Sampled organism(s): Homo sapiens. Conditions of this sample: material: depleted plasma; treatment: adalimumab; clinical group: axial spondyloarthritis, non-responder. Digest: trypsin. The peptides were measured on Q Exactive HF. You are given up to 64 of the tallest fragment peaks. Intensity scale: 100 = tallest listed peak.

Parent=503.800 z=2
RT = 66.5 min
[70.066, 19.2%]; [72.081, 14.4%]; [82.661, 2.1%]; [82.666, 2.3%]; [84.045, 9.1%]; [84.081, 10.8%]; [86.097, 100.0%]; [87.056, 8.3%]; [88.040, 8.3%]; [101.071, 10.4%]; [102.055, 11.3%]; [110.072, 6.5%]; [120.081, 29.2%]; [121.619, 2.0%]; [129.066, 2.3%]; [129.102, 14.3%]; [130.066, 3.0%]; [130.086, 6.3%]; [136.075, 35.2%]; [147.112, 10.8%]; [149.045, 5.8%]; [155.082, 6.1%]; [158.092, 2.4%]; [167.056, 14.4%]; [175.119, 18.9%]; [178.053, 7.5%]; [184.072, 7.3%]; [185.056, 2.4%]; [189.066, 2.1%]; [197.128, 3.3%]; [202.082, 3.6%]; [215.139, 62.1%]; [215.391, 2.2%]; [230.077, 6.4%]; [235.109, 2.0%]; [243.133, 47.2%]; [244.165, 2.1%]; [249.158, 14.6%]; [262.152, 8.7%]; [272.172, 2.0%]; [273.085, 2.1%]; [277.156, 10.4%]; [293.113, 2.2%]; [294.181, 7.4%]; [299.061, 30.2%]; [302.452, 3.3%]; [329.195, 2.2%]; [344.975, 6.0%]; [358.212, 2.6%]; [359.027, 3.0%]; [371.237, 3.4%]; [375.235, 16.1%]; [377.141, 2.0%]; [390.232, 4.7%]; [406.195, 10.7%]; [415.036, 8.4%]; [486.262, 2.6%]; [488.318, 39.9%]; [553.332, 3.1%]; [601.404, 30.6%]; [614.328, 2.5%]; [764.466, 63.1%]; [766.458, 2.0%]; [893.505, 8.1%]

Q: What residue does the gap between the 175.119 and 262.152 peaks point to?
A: Measured gap 87.033 versus residue mass 87.032: a match to serine (S).

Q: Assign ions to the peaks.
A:
* 175.119 = y1
* 262.152 = y2
* 375.235 = y3
* 488.318 = y4
* 601.404 = y5
* 764.466 = y6
* 893.505 = y7
* 243.133 = b2
* 406.195 = b3
* 158.092 = y1-NH3
* 358.212 = y3-NH3
* 215.139 = a2
* 249.158 = int(YL-CO)
* 277.156 = int(YL)
* 293.113 = int(EY)
* 84.045 = immonium E-H2O
* 86.097 = immonium L/I
* 102.055 = immonium E
* 136.075 = immonium Y

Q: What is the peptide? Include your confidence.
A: LEYLLLSR [0.99]

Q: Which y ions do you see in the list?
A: y1, y2, y3, y4, y5, y6 and y7.

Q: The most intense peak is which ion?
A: The peak at m/z 86.097 is the ion immonium L/I, which here means the immonium ion of leucine or isoleucine.